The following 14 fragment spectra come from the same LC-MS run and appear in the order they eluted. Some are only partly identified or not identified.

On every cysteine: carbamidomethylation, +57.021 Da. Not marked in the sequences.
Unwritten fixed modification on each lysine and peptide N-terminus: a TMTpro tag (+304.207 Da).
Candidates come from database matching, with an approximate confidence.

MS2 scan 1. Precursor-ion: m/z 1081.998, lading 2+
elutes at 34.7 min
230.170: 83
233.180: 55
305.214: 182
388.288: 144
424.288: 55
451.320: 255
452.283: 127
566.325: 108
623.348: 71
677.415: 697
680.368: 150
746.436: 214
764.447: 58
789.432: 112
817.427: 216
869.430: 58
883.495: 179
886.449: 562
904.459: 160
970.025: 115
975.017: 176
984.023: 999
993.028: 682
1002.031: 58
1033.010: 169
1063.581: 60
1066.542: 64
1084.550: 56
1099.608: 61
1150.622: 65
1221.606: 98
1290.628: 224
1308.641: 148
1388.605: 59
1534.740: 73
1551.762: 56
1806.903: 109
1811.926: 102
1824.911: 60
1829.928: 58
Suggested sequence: FNGGHSPT[Phospho]HS[Phospho]PEK
Chance of being right: 0.90
Alternative assignments: FNGGHS[Phospho]PTHS[Phospho]PEK (0.05)
The peaks do not settle the modification site.
Calculated mass: 2161.9844 Da | Share of listed intensity explained: 50% | Organism: Homo sapiens | Order not shown by the fragments: P7-S10, P11-E12
Assignments (top candidate): 451.320 = y1 | 677.415 = y3 | 452.283 = b1 | 566.325 = b2 | 623.348 = b3 | 680.368 = b4 | 817.427 = b5 | 904.459 = b6 | 746.436 = y4-H3PO4 | 883.495 = y5-H3PO4 | 886.449 = b6-H2O | 1084.550 = b8-H3PO4 | 1221.606 = b9-H3PO4 | 1388.605 = b10-H3PO4 | 424.288 = a1 | 789.432 = a5 | 1033.010 = precursor-H3PO4^2 | 305.214 = tag ion

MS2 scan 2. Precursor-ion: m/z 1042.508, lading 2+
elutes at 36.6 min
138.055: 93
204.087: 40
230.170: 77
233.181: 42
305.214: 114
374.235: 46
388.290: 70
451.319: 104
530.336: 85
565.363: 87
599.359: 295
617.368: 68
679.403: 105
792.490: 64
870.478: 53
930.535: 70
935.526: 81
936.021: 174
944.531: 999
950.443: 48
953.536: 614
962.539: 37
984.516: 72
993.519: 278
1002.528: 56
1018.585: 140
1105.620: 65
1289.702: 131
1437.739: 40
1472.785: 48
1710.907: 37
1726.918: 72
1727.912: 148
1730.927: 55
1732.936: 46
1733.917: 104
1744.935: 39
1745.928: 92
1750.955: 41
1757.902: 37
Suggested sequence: S[Phospho]RS[Phospho]PSSPELNNK
Chance of being right: 0.65
Alternative assignments: S[Phospho]RSPS[Phospho]SPELNNK (0.15); SRS[Phospho]PS[Phospho]SPELNNK (0.10)
The peaks do not settle the modification site.
Organism: Homo sapiens
Assignments (top candidate): 451.319 = y1 | 565.363 = y2 | 679.403 = y3 | 792.490 = y4 | 1018.585 = y6 | 1105.620 = y7 | 1289.702 = y9 | 530.336 = b2-H3PO4 | 993.519 = precursor-H3PO4^2 | 305.214 = tag ion

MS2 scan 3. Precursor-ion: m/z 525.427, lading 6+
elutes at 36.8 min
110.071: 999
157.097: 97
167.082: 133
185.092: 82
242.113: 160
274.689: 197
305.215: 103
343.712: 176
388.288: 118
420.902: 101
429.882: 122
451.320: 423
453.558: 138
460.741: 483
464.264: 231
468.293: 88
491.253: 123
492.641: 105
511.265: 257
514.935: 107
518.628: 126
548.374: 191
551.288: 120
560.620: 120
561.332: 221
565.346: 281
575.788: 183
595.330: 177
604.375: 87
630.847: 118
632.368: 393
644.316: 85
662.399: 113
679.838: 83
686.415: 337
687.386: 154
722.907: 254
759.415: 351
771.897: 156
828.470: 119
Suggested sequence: RHSAS[Phospho]NLHALAHPAPSPGSCS[Phospho]PK
Chance of being right: 0.25
Alternative assignments: RHS[Phospho]ASNLHALAHPAPSPGSCS[Phospho]PK (0.25); RHSAS[Phospho]NLHALAHPAPS[Phospho]PGSCSPK (0.15); RHS[Phospho]ASNLHALAHPAPS[Phospho]PGSCSPK (0.15)
The peaks do not settle the modification site.
Assignments (top candidate): 451.320 = y1 | 548.374 = y2 | 274.689 = y2^2 | 575.788 = b7^2 | 644.316 = b8^2 | 429.882 = b8^3 | 679.838 = b9^2 | 453.558 = b9^3 | 491.253 = b10^3 | 771.897 = b11^2 | 514.935 = b11^3 | 560.620 = b12^3 | 595.330 = b8-H3PO4^2 | 630.847 = b9-H3PO4^2 | 687.386 = b10-H3PO4^2 | 722.907 = b11-H3PO4^2 | 157.097 = int. PS-CO | 167.082 = int. PS-H2O | 185.092 = int. PS | 242.113 = int. SPG | 110.071 = Imm-H | 305.215 = tag ion

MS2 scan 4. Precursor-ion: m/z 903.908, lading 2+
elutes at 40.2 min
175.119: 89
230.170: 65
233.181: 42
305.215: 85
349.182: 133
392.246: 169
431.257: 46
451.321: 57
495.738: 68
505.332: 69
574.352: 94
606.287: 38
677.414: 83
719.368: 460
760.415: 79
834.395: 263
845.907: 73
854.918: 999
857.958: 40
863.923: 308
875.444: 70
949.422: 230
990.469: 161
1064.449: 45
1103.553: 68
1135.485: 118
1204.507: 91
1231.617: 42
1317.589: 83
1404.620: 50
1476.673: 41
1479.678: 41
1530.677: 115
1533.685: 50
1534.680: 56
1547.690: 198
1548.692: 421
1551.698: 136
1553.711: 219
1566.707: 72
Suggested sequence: SIS[Phospho]ADDDLQESSR
Chance of being right: 0.99
Calculated mass: 1805.8005 Da | Share of listed intensity explained: 61% | Organism: Homo sapiens | Order not shown by the fragments: Q9-E10
Assignments: 175.119 = y1 | 349.182 = y3 | 606.287 = y5 | 719.368 = y6 | 834.395 = y7 | 949.422 = y8 | 1064.449 = y9 | 1135.485 = y10 | 392.246 = b1 | 505.332 = b2 | 1204.507 = y11-H3PO4 | 1317.589 = y12-H3PO4 | 574.352 = b3-H3PO4 | 760.415 = b5-H3PO4 | 875.444 = b6-H3PO4 | 990.469 = b7-H3PO4 | 1103.553 = b8-H3PO4 | 1231.617 = b9-H3PO4 | 854.918 = precursor-H3PO4^2 | 305.215 = tag ion

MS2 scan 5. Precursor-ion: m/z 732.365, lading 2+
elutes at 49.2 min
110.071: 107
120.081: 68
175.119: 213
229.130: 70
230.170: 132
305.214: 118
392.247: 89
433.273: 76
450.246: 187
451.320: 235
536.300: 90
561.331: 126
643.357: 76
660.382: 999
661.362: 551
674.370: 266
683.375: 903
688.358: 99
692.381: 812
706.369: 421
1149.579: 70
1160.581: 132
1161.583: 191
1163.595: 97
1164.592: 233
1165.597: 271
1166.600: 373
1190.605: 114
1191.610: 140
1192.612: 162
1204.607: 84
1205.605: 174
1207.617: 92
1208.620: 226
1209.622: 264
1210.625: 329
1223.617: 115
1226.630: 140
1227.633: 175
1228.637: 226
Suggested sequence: SGSTS[Phospho]PLGFAR
Chance of being right: 0.90
Alternative assignments: SGST[Phospho]SPLGFAR (0.10)
The peaks do not settle the modification site.
Calculated mass: 1462.7142 Da | Share of listed intensity explained: 35% | Organism: Homo sapiens | Order not shown by the fragments: G2-S3, T4-S5, P6-L7, G8-A10
Assignments (top candidate): 175.119 = y1 | 450.246 = y4 | 660.382 = y6 | 392.247 = b1 | 536.300 = b3 | 229.130 = y2-NH3 | 643.357 = y6-NH3 | 706.369 = b5-H3PO4 | 683.375 = precursor-H3PO4^2 | 120.081 = Imm-F | 305.214 = tag ion

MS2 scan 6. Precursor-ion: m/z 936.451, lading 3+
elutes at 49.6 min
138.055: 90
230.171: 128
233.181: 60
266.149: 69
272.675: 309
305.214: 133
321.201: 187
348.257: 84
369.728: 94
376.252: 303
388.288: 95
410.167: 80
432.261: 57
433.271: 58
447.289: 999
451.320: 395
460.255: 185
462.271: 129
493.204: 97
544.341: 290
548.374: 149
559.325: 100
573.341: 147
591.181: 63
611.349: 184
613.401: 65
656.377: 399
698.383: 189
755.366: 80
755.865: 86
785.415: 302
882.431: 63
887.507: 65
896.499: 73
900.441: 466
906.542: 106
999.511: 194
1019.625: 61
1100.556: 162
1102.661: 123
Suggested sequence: AAPPPPALT[Phospho]PDS[Phospho]QTVDSSCK
Chance of being right: 0.90
Calculated mass: 2806.3147 Da | Share of listed intensity explained: 67% | Organism: Homo sapiens | Order not shown by the fragments: P4-A7, T9-Q13
Assignments: 451.320 = y1 | 611.349 = y2 | 698.383 = y3 | 785.415 = y4 | 900.441 = y5 | 999.511 = y6 | 1100.556 = y7 | 376.252 = b1 | 447.289 = b2 | 544.341 = b3 | 906.542 = b7 | 1019.625 = b8 | 882.431 = y5-H2O | 755.366 = y11-H3PO4^2 | 1102.661 = b9-H3PO4 | 348.257 = a1 | 266.149 = int. APP | 460.255 = int. PPPPA | 573.341 = int. PPPPAL | 305.214 = tag ion | 755.865 = y11-H3PO4^2 13C

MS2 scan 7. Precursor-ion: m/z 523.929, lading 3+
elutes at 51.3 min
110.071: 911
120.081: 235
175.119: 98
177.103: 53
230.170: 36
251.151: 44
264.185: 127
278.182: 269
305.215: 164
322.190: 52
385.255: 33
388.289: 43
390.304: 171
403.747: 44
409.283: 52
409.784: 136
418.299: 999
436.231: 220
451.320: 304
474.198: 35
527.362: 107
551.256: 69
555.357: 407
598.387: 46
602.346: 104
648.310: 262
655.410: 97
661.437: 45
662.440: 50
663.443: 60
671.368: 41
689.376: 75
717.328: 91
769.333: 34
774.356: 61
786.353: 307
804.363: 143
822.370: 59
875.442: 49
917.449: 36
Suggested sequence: LHLSS[Phospho]PDNFR
Chance of being right: 0.90
Alternative assignments: LHLS[Phospho]SPDNFR (0.05)
The peaks do not settle the modification site.
Calculated mass: 1568.7673 Da | Share of listed intensity explained: 70% | Organism: Homo sapiens | Order not shown by the fragments: L3-S5
Assignments (top candidate): 175.119 = y1 | 322.190 = y2 | 436.231 = y3 | 551.256 = y4 | 648.310 = y5 | 418.299 = b1 | 555.357 = b2 | 278.182 = b2^2 | 717.328 = y6-H3PO4 | 804.363 = y7-H3PO4 | 917.449 = y8-H3PO4 | 390.304 = a1 | 527.362 = a2 | 251.151 = int. HL | 474.198 = int. PDNF | 110.071 = Imm-H | 120.081 = Imm-F | 305.215 = tag ion

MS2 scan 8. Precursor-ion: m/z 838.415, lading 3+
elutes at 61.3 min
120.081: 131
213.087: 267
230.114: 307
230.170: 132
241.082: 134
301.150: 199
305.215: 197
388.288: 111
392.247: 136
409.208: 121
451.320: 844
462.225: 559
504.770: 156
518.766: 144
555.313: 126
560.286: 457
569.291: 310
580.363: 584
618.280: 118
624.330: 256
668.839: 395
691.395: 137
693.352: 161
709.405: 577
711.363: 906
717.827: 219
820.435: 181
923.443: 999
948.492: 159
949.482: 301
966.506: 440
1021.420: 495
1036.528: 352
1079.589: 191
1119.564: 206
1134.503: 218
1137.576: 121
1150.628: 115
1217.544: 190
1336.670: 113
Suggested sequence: SYSS[Phospho]PDITQAIQEEEK
Chance of being right: 0.65
Alternative assignments: SYS[Phospho]SPDITQAIQEEEK (0.35)
The peaks do not settle the modification site.
Organism: Homo sapiens
Assignments (top candidate): 451.320 = y1 | 580.363 = y2 | 709.405 = y3 | 966.506 = y5 | 1079.589 = y6 | 1150.628 = y7 | 392.247 = b1 | 555.313 = b2 | 1021.420 = b6 | 1134.503 = b7 | 691.395 = y3-H2O | 820.435 = y4-H2O | 948.492 = y5-H2O | 949.482 = y5-NH3 | 624.330 = b3-H2O | 711.363 = b4-H3PO4 | 923.443 = b6-H3PO4 | 1036.528 = b7-H3PO4 | 1137.576 = b8-H3PO4 | 1217.544 = b8-H2O | 1336.670 = b10-H3PO4 | 213.087 = int. PD | 230.114 = int. TQ | 301.150 = int. TQA | 305.215 = tag ion

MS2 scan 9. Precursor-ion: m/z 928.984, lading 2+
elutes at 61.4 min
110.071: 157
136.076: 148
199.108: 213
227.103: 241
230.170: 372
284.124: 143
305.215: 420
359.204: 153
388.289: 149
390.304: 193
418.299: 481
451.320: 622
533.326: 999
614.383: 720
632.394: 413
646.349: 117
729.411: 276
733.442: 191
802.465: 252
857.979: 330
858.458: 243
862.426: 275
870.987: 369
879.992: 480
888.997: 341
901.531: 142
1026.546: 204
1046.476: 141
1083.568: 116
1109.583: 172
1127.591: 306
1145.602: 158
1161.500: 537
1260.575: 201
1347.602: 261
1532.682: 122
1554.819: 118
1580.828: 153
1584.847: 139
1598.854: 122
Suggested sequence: LDVTS[Phospho]VEDYK
Chance of being right: 0.99
Calculated mass: 1855.9466 Da | Share of listed intensity explained: 56% | Organism: Homo sapiens | Order not shown by the fragments: S5-V6
Assignments: 451.320 = y1 | 614.383 = y2 | 729.411 = y3 | 858.458 = y4 | 418.299 = b1 | 533.326 = b2 | 632.394 = b3 | 733.442 = b4 | 1026.546 = y6-H3PO4 | 1127.591 = y7-H3PO4 | 802.465 = b5-H3PO4 | 901.531 = b6-H3PO4 | 1145.602 = b8-H3PO4 | 390.304 = a1 | 879.992 = precursor-H3PO4^2 | 136.076 = Imm-Y | 305.215 = tag ion

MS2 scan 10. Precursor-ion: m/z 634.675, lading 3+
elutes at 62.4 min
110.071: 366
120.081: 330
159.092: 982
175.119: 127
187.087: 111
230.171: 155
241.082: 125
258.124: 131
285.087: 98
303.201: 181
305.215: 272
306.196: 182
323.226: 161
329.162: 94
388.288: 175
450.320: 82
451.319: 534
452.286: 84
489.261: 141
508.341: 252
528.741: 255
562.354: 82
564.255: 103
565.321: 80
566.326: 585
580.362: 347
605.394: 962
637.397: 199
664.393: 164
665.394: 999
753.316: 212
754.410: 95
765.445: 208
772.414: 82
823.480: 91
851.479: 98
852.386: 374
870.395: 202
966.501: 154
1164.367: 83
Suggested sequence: DS[Phospho]PSVWAAVPGK
Chance of being right: 0.90
Calculated mass: 1900.9945 Da | Share of listed intensity explained: 43% | Organism: Homo sapiens | Order not shown by the fragments: D1-V5, W6-V9
Assignments: 451.319 = y1 | 508.341 = y2 | 605.394 = y3 | 303.201 = y3^2 | 870.395 = b5 | 489.261 = b2-H3PO4 | 753.316 = b4-H2O | 772.414 = b5-H3PO4 | 852.386 = b5-H2O | 329.162 = int. WAA | 159.092 = Imm-W | 305.215 = tag ion

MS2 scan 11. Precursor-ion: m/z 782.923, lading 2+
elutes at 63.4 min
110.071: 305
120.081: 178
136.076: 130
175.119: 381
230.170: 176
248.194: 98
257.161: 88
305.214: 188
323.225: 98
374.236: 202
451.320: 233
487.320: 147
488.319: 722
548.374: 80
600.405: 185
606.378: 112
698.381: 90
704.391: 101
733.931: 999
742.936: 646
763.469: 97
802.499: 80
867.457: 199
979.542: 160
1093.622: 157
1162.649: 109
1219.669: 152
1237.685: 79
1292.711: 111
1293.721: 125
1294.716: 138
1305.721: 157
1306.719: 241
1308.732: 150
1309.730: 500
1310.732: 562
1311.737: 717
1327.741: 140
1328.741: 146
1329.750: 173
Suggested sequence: S[Phospho]LIYTDTLVR
Chance of being right: 0.99
Calculated mass: 1563.8234 Da | Share of listed intensity explained: 39% | Organism: Homo sapiens | Order not shown by the fragments: T5-D6, T7-V9
Assignments: 175.119 = y1 | 488.319 = y4 | 704.391 = y6 | 867.457 = y7 | 1093.622 = y9 | 698.381 = b3 | 257.161 = y2-NH3 | 487.320 = b2-H3PO4 | 600.405 = b3-H3PO4 | 763.469 = b4-H3PO4 | 979.542 = b6-H3PO4 | 733.931 = precursor-H3PO4^2 | 136.076 = Imm-Y | 305.214 = tag ion

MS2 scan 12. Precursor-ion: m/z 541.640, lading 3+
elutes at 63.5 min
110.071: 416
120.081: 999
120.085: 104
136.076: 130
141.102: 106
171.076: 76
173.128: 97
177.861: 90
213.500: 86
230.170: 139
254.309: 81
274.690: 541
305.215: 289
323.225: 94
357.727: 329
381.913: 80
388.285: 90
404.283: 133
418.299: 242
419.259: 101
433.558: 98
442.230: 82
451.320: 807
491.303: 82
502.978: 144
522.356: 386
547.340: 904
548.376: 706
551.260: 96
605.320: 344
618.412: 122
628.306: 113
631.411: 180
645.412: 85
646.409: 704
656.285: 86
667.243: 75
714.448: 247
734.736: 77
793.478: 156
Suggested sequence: LEVFTT[Phospho]PK
Chance of being right: 0.95
Alternative assignments: LEVFT[Phospho]TPK (0.05)
The peaks do not settle the modification site.
Calculated mass: 1621.8978 Da | Share of listed intensity explained: 58% | Organism: Homo sapiens | Order not shown by the fragments: T5-T6
Assignments (top candidate): 451.320 = y1 | 548.376 = y2 | 274.690 = y2^2 | 418.299 = b1 | 547.340 = b2 | 646.409 = b3 | 793.478 = b4 | 631.411 = y3-H3PO4 | 618.412 = a3 | 120.081 = Imm-F | 305.215 = tag ion

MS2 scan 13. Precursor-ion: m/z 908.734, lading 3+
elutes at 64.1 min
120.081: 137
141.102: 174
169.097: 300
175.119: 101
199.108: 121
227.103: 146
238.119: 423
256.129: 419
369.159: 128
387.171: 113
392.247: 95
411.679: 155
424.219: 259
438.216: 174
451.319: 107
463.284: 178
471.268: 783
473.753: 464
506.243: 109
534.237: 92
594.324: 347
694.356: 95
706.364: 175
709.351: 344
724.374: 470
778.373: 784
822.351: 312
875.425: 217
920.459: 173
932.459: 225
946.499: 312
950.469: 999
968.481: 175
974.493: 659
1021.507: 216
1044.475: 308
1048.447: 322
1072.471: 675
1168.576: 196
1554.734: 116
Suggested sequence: SAMDS[Phospho]PVPASMFAPEPSS[Phospho]PGAAR
Chance of being right: 0.85
Alternative assignments: SAMDS[Phospho]PVPASMFAPEPS[Phospho]SPGAAR (0.15)
The peaks do not settle the modification site.
Calculated mass: 2723.1698 Da | Share of listed intensity explained: 79% | Organism: Homo sapiens | Order not shown by the fragments: S5-V7, P8-A13, P14-E15, P16-S18, P19-A22
Assignments (top candidate): 175.119 = y1 | 471.268 = y5 | 822.351 = y8 | 411.679 = y8^2 | 1048.447 = y10 | 392.247 = b1 | 463.284 = b2 | 594.324 = b3 | 709.351 = b4 | 1072.471 = b7 | 724.374 = y8-H3PO4 | 950.469 = y10-H3PO4 | 1021.507 = y11-H3PO4 | 1168.576 = y12-H3PO4 | 1554.734 = y16-H3PO4 | 778.373 = b5-H3PO4 | 875.425 = b6-H3PO4 | 974.493 = b7-H3PO4 | 1044.475 = a7 | 141.102 = int. PA-CO | 169.097 = int. PA | 199.108 = int. PE-CO | 227.103 = int. PE | 238.119 = int. PAS-H2O | 256.129 = int. PAS | 387.171 = int. PASM | 534.237 = int. PASMF | 120.081 = Imm-F

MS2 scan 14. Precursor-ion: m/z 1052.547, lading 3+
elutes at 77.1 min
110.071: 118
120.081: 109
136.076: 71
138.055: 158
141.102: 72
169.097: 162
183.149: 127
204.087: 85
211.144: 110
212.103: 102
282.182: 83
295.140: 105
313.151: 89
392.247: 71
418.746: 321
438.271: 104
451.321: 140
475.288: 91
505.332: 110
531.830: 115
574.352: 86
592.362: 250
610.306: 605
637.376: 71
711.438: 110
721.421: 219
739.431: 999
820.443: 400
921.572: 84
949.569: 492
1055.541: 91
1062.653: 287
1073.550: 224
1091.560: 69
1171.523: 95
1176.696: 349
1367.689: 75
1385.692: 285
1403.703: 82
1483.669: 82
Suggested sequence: SLSFPILNPALSQPSQPSS[Phospho]PLPGSHGR
Chance of being right: 0.80
Alternative assignments: SLSFPILNPALSQPSQPS[Phospho]SPLPGSHGR (0.05)
The peaks do not settle the modification site.
Organism: Homo sapiens
Assignments (top candidate): 610.306 = y6 | 820.443 = y8 | 1171.523 = y11 | 1483.669 = y14 | 392.247 = b1 | 505.332 = b2 | 592.362 = b3 | 739.431 = b4 | 949.569 = b6 | 1062.653 = b7 | 1176.696 = b8 | 1073.550 = y11-H3PO4 | 1385.692 = y14-H3PO4 | 574.352 = b3-H2O | 721.421 = b4-H2O | 711.438 = a4 | 921.572 = a6 | 141.102 = int. PA-CO | 169.097 = int. PA | 183.149 = int. PI-CO | 211.144 = int. PI | 212.103 = int. NP | 282.182 = int. PAL | 295.140 = int. SQP-H2O | 313.151 = int. SQP | 438.271 = int. PILN | 110.071 = Imm-H | 120.081 = Imm-F

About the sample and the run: The sample under study is from Homo sapiens. CSK lysis, reduction/alkylation, LysC/trypsin digestion, TMTpro 16plex labelling, pooling, high pH reversed-phase fractionation, Fe-NTA phosphopeptide enrichment; nanoLC on Aurora C18, 100 min gradient, Orbitrap Exploris 480 turboTMTpro, HCD. The sample: strain: HEC-50B; material: cells; time: 12 days culture; extract: phosphopeptides (Fe-NTA enrichment); mixed conditions: wild type and MAPK14 knockout, 2D monolayer and 3D spheroid; fraction: 2. The proteins were cleaved with trypsin. MS instrument: Orbitrap Exploris 480 | fragmentation: HCD.